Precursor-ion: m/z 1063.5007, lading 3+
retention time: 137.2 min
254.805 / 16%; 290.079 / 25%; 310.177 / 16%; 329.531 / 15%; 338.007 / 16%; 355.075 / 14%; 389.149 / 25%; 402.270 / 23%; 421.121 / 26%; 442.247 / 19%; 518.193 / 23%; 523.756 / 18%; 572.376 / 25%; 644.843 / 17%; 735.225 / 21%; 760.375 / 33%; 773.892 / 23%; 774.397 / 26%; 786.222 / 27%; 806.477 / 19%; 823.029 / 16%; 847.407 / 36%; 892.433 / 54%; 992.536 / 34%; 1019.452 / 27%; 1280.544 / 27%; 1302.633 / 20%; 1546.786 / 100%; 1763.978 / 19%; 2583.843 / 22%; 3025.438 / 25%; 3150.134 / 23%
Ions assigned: b(3) (389.149), y(4) (402.270), b(4) (518.193), y(6) (572.376), y(16)(2+) (773.892), y(16)(2+) M+1 (774.397), y(8) (806.477), y(10) (992.536), b(11) (1280.544), y(16) (1546.786)
Top hit: DLC[+57.0215]EVTGYDNISFQPNSGAQGEYAGLAAIK (0.90)
Molecular formula: C138H210N36O49S | Theoretical neutral mass: 3187.4768 Da | Precursor mass error: +1.1 ppm | Bond coverage: 8 of 29 | Protein match: Glycine cleavage system P protein (GLDC, A0A671UIU6) | Residues: 614-643 | Protein's organism: Sparus aurata | Precursor neutral mass: 3187.480 Da | Residues whose order the peaks leave open: D1-C3, V5-I11, S12-Q14, P15-Q20, G21-E22, Y23-A24, G25-L26, A27-K30

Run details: The sample was taken from Sparus aurata. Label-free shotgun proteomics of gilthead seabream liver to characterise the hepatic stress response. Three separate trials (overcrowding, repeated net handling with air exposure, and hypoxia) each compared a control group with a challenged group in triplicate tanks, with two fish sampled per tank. Experimental condition: material: liver; trial: net handling; time: 45 days. Digestion: trypsin. Data acquired on Q Exactive.